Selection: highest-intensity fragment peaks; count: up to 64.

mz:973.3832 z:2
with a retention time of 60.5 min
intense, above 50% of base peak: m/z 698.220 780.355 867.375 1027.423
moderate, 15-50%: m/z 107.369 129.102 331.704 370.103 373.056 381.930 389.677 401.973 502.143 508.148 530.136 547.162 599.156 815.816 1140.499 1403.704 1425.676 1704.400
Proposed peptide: C[Carbamidomethyl]PEC[Carbamidomethyl]C[Carbamidomethyl]VIC[Carbamidomethyl]SPGSYNSR
Posterior probability: 90%
PTMs: carbamidomethylation on C1, carbamidomethylation on C4, carbamidomethylation on C5 and carbamidomethylation on C8; Formula: C76H120N24O28S4; Precursor error: -3.5 ppm; Intensity explained: 31%; Bonds covered: 4 of 15; Precursor neutral mass: 1944.752 Da
Fragment ions: {"b4+": 547.162, "y7+": 780.355, "y9+": 1027.423, "y10+": 1140.499}

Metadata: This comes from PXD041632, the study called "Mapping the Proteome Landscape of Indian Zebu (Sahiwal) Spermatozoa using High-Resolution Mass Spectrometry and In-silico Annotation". The sample under study is from Bos taurus. Global proteome profiling of spermatozoa from the Indian zebu cattle breed Sahiwal, aiming at a comprehensive catalogue of sperm proteins with sub-organellar and Gene Ontology annotation. Peptides were fractionated by high pH reversed-phase chromatography and analysed in duplicate; there are no comparison groups. Sample details: strain: Sahiwal; material: spermatozoa. Proteolysis: trypsin. The peptides were measured on maXis.